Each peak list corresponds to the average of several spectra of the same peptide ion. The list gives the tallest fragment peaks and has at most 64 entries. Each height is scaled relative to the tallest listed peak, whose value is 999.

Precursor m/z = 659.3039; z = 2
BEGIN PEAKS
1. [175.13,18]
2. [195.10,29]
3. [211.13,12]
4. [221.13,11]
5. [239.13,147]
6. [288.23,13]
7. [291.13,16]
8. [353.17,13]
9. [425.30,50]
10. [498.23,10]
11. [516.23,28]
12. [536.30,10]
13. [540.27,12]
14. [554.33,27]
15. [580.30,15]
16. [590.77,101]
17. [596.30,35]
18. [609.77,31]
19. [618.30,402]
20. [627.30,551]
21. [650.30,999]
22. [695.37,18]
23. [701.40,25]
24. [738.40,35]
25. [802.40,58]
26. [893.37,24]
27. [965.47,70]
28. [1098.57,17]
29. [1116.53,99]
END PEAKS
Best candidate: HTNYTM(ox)EHLR
Certainty: 50%
Other candidates: HTNYTM(ox)EHIR [50%]
These differ only by I and L, which have the same mass.
Ion assignments for the leading candidate:
ion	m/z
y1	175.13
a2	211.13
b2-H2O	221.13
b2	239.13
y2	288.23
b3	353.17
y3	425.30
b4-H2O	498.23
b4	516.23
y4-H2O	536.30
y4	554.33
y9++	590.77
parent-H2O++	650.30
y5	701.40
y6	802.40
b7	893.37
y7	965.47

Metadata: The sample was sourced from Rattus norvegicus. Fragmentation type: CID. Fragments were measured at unit resolution, so match them within 0.5 m/z.